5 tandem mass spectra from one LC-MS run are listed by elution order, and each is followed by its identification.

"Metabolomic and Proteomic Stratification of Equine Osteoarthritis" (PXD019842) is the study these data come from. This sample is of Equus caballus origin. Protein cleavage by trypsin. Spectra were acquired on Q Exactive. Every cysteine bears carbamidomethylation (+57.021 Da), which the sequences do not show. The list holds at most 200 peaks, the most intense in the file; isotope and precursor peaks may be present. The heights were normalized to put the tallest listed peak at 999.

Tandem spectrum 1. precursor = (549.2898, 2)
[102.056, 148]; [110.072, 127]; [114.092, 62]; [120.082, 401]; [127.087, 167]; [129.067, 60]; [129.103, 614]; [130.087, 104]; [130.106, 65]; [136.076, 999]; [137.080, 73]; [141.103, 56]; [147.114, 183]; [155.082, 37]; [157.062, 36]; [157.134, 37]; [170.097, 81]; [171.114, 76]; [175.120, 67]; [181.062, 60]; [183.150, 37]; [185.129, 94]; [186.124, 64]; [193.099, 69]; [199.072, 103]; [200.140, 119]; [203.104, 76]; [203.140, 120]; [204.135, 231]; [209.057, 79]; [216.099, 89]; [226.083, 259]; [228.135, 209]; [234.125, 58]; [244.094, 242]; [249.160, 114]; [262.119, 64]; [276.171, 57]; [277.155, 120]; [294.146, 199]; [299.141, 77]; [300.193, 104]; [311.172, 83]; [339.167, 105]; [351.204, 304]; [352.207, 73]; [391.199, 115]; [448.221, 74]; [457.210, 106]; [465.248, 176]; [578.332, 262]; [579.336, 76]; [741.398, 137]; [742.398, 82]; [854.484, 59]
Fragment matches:
102.056  a1
120.082  Imm-F
129.103  y1-18
130.087  y1-17
130.106  y1-18 iso1
136.076  Imm-Y
137.080  Imm-Y iso1
147.114  y1
186.124  y2-18
200.140  NL-28 internal
204.135  y2
216.099  a2
226.083  b2-18
228.135  NL internal
234.125  NF-28 internal
244.094  b2
249.160  LY-28 internal
262.119  NF internal
277.155  LY internal
339.167  b3-18
351.204  y3
352.207  y3 iso1
391.199  NLY internal
448.221  y4-17
465.248  y4
578.332  y5
579.336  y5 iso1
741.398  y6
742.398  y6 iso1
854.484  y7
Candidate sequences:
#1 ENLYLNFGK [99%]
Modified residues: none; Chemical formula: C51H76N12O15; Calculated monoisotopic mass: 1096.5553 Da

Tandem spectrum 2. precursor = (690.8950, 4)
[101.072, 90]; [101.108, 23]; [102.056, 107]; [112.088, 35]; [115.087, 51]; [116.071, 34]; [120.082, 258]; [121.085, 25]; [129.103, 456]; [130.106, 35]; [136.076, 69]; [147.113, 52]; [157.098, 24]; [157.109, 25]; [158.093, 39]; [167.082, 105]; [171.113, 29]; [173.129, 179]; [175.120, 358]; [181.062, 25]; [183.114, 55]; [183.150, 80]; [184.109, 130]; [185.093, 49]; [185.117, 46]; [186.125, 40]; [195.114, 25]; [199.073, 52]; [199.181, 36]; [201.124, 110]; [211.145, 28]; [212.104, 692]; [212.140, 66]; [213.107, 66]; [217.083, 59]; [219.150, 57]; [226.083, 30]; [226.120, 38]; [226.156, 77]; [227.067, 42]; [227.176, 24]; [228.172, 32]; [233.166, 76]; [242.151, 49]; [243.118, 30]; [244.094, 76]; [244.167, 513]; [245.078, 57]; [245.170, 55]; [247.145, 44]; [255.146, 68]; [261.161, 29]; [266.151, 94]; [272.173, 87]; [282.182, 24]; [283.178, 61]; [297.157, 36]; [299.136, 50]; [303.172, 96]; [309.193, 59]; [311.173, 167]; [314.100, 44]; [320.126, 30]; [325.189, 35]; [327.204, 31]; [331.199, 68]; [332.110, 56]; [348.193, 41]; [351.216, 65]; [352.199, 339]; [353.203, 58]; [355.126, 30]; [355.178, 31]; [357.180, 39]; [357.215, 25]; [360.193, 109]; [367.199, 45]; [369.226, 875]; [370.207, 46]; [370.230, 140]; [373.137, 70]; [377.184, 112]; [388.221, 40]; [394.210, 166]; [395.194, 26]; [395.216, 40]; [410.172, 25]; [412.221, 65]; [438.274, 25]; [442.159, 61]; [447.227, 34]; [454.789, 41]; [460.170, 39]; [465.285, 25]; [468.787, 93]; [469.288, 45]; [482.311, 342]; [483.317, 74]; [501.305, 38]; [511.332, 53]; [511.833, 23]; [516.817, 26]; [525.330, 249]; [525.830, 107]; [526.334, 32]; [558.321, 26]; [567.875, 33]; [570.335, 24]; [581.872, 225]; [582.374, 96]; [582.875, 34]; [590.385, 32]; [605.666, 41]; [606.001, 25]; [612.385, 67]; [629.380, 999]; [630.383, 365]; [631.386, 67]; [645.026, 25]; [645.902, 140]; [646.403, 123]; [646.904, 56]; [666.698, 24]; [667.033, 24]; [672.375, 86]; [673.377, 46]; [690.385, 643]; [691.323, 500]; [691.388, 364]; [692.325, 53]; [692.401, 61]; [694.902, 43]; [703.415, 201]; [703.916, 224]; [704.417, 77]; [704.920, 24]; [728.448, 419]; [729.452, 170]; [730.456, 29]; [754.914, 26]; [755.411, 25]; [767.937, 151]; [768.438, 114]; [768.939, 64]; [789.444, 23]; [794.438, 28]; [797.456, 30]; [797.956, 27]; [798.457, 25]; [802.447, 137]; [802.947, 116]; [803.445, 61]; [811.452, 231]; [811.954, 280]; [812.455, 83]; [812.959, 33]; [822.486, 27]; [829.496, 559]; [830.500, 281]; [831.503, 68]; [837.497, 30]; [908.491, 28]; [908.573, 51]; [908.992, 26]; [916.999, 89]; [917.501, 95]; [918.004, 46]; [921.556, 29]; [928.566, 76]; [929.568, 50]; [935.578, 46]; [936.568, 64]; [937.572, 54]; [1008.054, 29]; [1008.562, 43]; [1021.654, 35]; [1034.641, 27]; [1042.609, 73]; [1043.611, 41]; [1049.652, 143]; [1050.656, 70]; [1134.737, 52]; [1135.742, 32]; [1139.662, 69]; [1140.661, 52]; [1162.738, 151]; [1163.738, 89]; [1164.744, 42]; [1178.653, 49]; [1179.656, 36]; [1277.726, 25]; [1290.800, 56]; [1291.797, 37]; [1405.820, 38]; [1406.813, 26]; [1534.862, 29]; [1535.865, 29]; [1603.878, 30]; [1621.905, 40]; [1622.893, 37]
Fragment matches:
101.072  Imm-Q
101.108  a1
102.056  Imm-E
112.088  Imm-R-17
120.082  Imm-F
121.085  Imm-F iso1
157.098  SP-28 internal
157.109  y1-18
158.093  y1-17
167.082  SP-18 internal
173.129  VT-28 internal
175.120  y1
183.114  VT-18 internal
184.109  PN-28 internal
185.093  SP internal
185.117  y3^2
195.114  PP internal
199.073  ES-18 internal
199.181  LI-28 internal
201.124  VT internal
211.145  b2-17
212.104  PN internal
213.107  PN internal iso1
217.083  ES internal
219.150  VF-28 internal
226.120  PQ internal
227.067  DE-18 internal
227.176  LI internal
228.172  b2
233.166  FI-28 internal
242.151  IQ internal
244.094  QD internal
245.078  DE internal
247.145  VF internal
255.146  y2-17
261.161  FI internal
272.173  y2
299.136  SPN internal
311.173  PNV internal
314.100  DES-18 internal
325.189  PQV internal
332.110  DES internal
348.193  TVF internal
351.216  y3-18
352.199  y3-17
353.203  y3-17 iso1
355.126  QDE-18 internal
357.180  IQD internal
357.215  b3
369.226  y3
370.230  y3 iso1
373.137  QDE internal
412.221  PNVT internal
438.274  b4-18
460.170  QDES internal
465.285  y4-17
468.787  b8^2
469.288  b8^2 iso1
482.311  y4
483.317  y4 iso1
516.817  b9-17^2
525.330  b9^2
525.830  b9^2 iso1
526.334  b9^2 iso2
570.335  y10^2
581.872  b10^2
582.374  b10^2 iso1
582.875  b10^2 iso2
612.385  b5
629.380  y5
630.383  y5 iso1
631.386  y5 iso2
645.902  b11^2
646.403  b11^2 iso1
646.904  b11^2 iso2
694.902  b12-17^2
703.415  b12^2
703.916  b12^2 iso1
704.417  b12^2 iso2
704.920  b12^2 iso3
728.448  y6
729.452  y6 iso1
730.456  y6 iso2
767.937  b13^2
768.438  b13^2 iso1
768.939  b13^2 iso2
802.447  b14-18^2
802.947  b14-18^2 iso1
803.445  b14-18^2 iso2
811.452  b14^2
811.954  b14^2 iso1
812.455  b14^2 iso2
812.959  b14^2 iso3
829.496  y7
830.500  y7 iso1
831.503  y7 iso2
837.497  b7
908.491  b16-17^2
908.573  a8
908.992  b16-17^2 iso1
916.999  b16^2
917.501  b16^2 iso1
918.004  b16^2 iso2
928.566  y8
929.568  y8 iso1
936.568  b8
937.572  b8 iso1
1008.054  b18-18^2
1008.562  b18-18^2 iso1
1021.654  a9
1042.609  y9
1043.611  y9 iso1
1049.652  b9
1050.656  b9 iso1
1134.737  a10
1135.742  a10 iso1
1139.662  y10
1140.661  y10 iso1
1162.738  b10
1163.738  b10 iso1
1164.744  b10 iso2
1290.800  b11
1291.797  b11 iso1
1405.820  b12
1406.813  b12 iso1
1534.862  b13
1535.865  b13 iso1
1603.878  b14-18
1621.905  b14
Candidate sequences:
#1 KVEVRPQVLIQDESPNVTVFIPPR [99%]
Modified residues: none; Chemical formula: C125H206N34O36; Calculated monoisotopic mass: 2759.5334 Da

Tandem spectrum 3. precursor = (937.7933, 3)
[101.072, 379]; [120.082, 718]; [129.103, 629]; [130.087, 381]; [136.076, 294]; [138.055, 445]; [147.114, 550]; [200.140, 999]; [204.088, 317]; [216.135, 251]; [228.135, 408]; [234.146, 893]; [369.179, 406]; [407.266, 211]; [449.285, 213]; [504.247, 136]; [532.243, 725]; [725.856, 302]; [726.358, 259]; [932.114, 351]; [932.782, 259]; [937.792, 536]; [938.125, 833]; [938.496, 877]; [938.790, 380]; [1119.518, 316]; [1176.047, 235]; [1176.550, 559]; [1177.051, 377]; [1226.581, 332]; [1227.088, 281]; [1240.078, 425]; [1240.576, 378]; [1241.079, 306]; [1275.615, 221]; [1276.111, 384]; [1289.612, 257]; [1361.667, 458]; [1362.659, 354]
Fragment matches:
101.072  Imm-Q
120.082  Imm-F
129.103  y1-18
130.087  y1-17
147.114  y1
200.140  a2
216.135  y2-18
228.135  b2
234.146  y2
725.856  y13^2
726.358  y13^2 iso1
932.114  parent-17^3
937.792  parent^3
938.125  parent^3 iso1
1176.047  b21^2
1176.550  b21^2 iso1
1177.051  b21^2 iso2
1240.078  b22^2
1240.576  b22^2 iso1
1241.079  b22^2 iso2
1289.612  b23^2
1361.667  b12
1362.659  b12 iso1
Candidate sequences:
#1 NIMEVLRGDFADAGNRDNTFNQVSK [90%]
Modified residues: none; Chemical formula: C118H187N37O41S; Calculated monoisotopic mass: 2810.3406 Da

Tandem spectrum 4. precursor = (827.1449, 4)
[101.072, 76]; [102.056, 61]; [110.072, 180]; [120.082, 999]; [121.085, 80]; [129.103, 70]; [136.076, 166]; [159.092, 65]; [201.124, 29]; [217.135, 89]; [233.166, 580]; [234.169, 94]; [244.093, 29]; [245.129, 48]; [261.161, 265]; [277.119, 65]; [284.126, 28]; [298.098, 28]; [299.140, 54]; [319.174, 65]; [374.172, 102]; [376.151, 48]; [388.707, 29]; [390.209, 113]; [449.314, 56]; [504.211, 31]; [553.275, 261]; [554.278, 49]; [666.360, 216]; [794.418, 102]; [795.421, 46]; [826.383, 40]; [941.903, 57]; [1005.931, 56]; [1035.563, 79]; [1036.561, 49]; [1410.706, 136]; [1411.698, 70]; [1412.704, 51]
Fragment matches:
101.072  Imm-Q
102.056  Imm-E
110.072  Imm-H
120.082  Imm-F
121.085  Imm-F iso1
136.076  Imm-Y
217.135  PF-28 internal
233.166  a2
234.169  a2 iso1
244.093  DQ internal
245.129  PF internal
261.161  b2
277.119  FE internal
298.098  HC internal
319.174  y3
374.172  EPF internal
376.151  PYD internal
388.707  y7-18^2
504.211  PYDQ internal
553.275  y5
554.278  y5 iso1
666.360  y6
794.418  y7
795.421  y7 iso1
1035.563  y9
1036.561  y9 iso1
1410.706  y12
1411.698  y12 iso1
1412.704  y12 iso2
Candidate sequences:
#1 FLEPFEIDDHQQVHCPYDQLQIYASGR [90%]
Modified residues: only the fixed ones; Chemical formula: C148H213N39O46S; Calculated monoisotopic mass: 3304.5248 Da

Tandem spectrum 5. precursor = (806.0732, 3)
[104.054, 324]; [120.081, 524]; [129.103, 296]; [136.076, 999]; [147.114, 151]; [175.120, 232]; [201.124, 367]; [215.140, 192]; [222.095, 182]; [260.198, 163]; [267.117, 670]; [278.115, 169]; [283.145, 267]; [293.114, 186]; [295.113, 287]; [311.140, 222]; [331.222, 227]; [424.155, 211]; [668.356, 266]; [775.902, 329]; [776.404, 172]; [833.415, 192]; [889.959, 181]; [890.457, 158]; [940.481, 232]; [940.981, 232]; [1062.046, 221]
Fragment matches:
104.054  Imm-M
120.081  Imm-F
136.076  Imm-Y
175.120  y1
201.124  SL internal
215.140  LT internal
267.117  a2
293.114  YE internal
295.113  b2
331.222  y2
424.155  b3
668.356  y12^2
775.902  y14^2
776.404  y14^2 iso1
833.415  y15^2
889.959  y16^2
890.457  y16^2 iso1
940.481  y17^2
940.981  y17^2 iso1
Candidate sequences:
#1 MYELTLDSQPSLLSTFSGDRR [90%]
Modified residues: none; Chemical formula: C104H166N28O36S; Calculated monoisotopic mass: 2415.1740 Da